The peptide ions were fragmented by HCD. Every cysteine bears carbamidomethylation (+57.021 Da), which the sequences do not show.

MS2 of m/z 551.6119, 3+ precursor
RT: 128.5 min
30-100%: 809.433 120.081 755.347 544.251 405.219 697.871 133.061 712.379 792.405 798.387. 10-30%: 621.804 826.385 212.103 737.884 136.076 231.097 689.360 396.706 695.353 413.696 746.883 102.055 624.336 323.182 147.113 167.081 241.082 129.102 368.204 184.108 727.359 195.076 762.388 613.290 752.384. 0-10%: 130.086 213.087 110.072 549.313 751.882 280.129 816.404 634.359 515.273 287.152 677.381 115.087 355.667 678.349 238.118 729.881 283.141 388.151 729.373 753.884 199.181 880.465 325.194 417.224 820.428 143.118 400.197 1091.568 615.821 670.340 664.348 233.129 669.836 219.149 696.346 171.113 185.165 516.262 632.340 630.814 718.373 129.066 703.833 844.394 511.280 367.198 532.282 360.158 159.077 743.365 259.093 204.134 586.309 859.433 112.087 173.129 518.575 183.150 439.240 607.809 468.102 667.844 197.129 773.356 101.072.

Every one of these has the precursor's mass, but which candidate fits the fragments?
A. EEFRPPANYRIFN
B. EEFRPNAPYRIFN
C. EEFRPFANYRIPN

The answer is B, EEFRPNAPYRIFN. In terms of matched b and y ions, the counts are 10 for A, 15 for B and 6 for C.

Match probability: 0.99
Peak assignments: 102.055 a(1), 112.087 imm(R-NH3), 120.081 imm(F), 133.061 y(1), 136.076 imm(Y), 184.108 internal PN-CO, 212.103 internal PN, 231.097 a(2), 241.082 b(2)-H2O, 259.093 b(2), 280.129 y(2), 283.141 internal PNA, 368.204 internal RPN, 388.151 b(3)-H2O, 396.706 y(6)-NH3(2+), 405.219 y(6)(2+), 413.696 b(7)-H2O(2+), 417.224 internal PYR, 439.240 internal RPNA, 515.273 internal FRPN, 532.282 y(4)-NH3, 544.251 b(4)-H2O, 549.313 y(4), 615.821 y(10)-NH3(2+), 621.804 b(10)-H2O(2+), 624.336 y(10)(2+), 630.814 b(10)(2+), 677.381 internal PYRIF, 678.349 b(11)-H2O(2+), 689.360 y(11)-NH3(2+), 695.353 y(5)-NH3, 697.871 y(11)(2+), 712.379 y(5), 751.882 b(12)-H2O(2+), 752.384 b(12)-H2O(2+) iso1, 753.884 y(12)-NH3(2+), 755.347 b(6)-H2O, 762.388 y(12)(2+), 773.356 b(6), 792.405 y(6)-NH3, 809.433 y(6), 816.404 a(7), 826.385 b(7)-H2O, 844.394 b(7), 880.465 y(7), 1091.568 y(9)